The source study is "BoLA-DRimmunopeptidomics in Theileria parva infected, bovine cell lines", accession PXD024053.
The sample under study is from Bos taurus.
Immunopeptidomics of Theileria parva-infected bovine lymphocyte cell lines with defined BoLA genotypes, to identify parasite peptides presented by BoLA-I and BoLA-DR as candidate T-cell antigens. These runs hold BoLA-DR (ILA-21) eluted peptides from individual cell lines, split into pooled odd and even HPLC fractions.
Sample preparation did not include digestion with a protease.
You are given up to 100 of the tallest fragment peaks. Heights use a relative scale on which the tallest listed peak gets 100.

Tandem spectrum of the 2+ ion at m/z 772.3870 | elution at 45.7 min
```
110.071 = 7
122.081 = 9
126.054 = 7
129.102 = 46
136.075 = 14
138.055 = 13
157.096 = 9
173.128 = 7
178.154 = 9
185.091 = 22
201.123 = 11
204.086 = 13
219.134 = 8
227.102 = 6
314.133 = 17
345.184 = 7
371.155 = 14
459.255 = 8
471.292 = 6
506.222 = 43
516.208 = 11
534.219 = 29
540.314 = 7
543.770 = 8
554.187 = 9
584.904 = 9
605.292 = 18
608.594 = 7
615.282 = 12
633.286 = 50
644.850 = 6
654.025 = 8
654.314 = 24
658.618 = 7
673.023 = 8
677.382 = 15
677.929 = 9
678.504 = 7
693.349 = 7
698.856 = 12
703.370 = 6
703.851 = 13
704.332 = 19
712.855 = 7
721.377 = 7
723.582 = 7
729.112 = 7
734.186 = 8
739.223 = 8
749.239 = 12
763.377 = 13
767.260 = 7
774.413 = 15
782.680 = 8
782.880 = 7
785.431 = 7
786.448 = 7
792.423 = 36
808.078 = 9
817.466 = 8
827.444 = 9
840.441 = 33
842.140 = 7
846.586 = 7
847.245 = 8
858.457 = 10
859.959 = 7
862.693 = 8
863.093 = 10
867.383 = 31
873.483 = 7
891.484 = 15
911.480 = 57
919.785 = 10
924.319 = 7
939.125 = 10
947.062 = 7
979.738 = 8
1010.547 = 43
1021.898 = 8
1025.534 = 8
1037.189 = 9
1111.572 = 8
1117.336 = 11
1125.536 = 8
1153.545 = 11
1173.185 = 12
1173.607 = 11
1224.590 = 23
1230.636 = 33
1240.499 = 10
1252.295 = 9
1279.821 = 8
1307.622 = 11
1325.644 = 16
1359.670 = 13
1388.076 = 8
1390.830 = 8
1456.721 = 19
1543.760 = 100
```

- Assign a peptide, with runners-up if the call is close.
  SPEGYVAYSKAATVT 0.99

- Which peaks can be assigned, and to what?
  136.08 is Imm-Y; 157.10 is a2; 185.09 is b2; 201.12 is y2-H2O; 219.13 is y2; 227.10 is internal PE; 314.13 is b3; 371.16 is b4; 506.22 is a5; 516.21 is b5-H2O; 534.22 is b5; 605.29 is a6; 615.28 is b6-H2O; 633.29 is b6; 654.31 is b13-H2O++; 677.38 is y7; 703.85 is b14-H2O++; 704.33 is b7; 712.86 is b14++; 763.38 is precursor-H2O++; 840.44 is y8; 867.38 is b8; 911.48 is y9; 1010.55 is y10; 1153.55 is b11; 1173.61 is y11; 1224.59 is b12; 1230.64 is y12; 1307.62 is b13-H2O; 1325.64 is b13; 1359.67 is y13; 1456.72 is y14; 1543.76 is precursor